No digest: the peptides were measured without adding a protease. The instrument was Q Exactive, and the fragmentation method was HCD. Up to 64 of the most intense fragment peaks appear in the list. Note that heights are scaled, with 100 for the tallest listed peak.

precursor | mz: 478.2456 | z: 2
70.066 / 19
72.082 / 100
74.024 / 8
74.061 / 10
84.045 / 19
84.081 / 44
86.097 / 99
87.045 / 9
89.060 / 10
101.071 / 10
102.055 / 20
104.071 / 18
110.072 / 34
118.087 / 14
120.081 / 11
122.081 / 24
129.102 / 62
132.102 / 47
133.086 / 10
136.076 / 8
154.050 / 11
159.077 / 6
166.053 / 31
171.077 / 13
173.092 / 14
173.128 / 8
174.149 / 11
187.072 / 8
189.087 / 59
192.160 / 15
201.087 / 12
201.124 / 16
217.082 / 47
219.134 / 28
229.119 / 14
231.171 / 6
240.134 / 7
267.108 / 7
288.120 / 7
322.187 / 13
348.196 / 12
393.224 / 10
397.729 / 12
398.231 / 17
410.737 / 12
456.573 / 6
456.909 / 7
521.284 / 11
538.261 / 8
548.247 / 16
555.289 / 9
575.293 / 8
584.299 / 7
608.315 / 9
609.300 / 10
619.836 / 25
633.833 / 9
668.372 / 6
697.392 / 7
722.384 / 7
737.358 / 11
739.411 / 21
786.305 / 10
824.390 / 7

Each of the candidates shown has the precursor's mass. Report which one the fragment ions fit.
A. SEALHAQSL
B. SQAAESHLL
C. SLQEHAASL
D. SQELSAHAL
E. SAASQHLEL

Answer: A, SEALHAQSL. The b and y ion matches total 11 for A, 2 for B, 5 for C, 2 for D and 3 for E.

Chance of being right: 0.99
Interpreted peaks:
84.05: E-H2O immonium
86.10: L/I immonium
101.07: Q immonium
102.06: E immonium
110.07: H immonium
132.10: y1
189.09: a2
201.12: y2-H2O
217.08: b2
219.13: y2
288.12: b3
322.19: ALH internal
393.22: ALHA internal
538.26: b5
555.29: y5
609.30: b6
668.37: y6
722.38: y7-NH3
737.36: b7
739.41: y7
824.39: b8